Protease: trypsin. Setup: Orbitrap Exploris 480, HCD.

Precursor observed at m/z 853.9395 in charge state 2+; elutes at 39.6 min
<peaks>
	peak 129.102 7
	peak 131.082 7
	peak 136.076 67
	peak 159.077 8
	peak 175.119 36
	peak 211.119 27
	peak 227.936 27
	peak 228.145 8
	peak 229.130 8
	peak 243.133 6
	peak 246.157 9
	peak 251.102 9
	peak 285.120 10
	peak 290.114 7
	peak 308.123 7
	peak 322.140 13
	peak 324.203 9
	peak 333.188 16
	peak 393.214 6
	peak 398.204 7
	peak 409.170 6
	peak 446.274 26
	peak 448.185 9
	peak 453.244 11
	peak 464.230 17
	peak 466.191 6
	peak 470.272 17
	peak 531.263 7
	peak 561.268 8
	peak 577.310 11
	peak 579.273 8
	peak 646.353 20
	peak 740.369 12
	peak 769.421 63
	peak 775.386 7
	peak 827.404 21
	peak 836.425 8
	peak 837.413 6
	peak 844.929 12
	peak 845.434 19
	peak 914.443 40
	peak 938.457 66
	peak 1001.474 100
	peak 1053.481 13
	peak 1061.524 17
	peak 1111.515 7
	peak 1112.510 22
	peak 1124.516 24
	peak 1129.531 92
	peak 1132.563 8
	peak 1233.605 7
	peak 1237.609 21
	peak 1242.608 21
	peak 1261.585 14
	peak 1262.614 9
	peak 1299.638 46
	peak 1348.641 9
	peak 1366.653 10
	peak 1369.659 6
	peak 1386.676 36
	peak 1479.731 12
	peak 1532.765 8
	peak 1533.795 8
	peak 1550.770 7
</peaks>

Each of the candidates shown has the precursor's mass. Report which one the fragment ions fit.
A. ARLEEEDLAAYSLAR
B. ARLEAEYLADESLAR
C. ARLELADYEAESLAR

Best fit: C

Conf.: confident, 99%
Identified fragments:
175.119: y1
246.157: y2
446.274: y4
646.353: y6
775.386: y7
938.457: y8
1053.481: y9
1124.516: y10
1237.609: y11
1366.653: y12
1479.731: y13
740.369: y13++
228.145: b2
470.272: b4
769.421: b7
1061.524: b9
531.263: b9++
1132.563: b10
1348.641: b12
1532.765: b14
229.130: y2-NH3
211.119: b2-NH3
324.203: b3-NH3
453.244: b4-NH3
844.929: precursor-H2O++
845.434: precursor-NH3++
243.133: int(LE)
136.076: imm Y
Probably mixed in: SAYSGLQSSSYLMSAR, charge 2, m/z 854.40; its peaks: b2 159.077, b3 322.140, y3 333.188, b4 409.170, y4 464.230, b5 466.191, y5 577.310, b6 579.273, y7 827.404, y8 914.443, y9 1001.474, y10 1129.531, y11 1242.608, y12 1299.638, y13 1386.676